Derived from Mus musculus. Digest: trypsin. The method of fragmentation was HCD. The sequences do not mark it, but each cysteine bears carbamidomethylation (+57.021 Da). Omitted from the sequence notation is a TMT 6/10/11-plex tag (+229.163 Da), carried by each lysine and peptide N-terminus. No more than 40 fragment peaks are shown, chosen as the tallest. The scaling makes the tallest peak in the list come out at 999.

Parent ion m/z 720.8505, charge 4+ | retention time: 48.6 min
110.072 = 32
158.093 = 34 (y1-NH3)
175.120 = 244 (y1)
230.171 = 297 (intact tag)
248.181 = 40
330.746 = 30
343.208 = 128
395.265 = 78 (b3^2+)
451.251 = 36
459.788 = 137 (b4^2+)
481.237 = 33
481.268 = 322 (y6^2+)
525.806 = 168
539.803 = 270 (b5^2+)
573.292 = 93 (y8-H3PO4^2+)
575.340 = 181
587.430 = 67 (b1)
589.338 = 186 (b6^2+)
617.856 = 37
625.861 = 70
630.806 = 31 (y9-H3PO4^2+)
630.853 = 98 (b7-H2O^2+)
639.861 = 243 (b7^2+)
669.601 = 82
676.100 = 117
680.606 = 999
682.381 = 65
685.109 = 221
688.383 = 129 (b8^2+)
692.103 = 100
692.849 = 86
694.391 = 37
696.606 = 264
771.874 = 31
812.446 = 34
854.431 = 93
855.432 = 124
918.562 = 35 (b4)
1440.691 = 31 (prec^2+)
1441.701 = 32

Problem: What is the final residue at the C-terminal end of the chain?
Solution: It is arginine (R).

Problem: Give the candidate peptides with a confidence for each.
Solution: KTTECVTPM(ox)DS(ph)DNEKGER
P(correct): 99%
Alternative assignments: n/a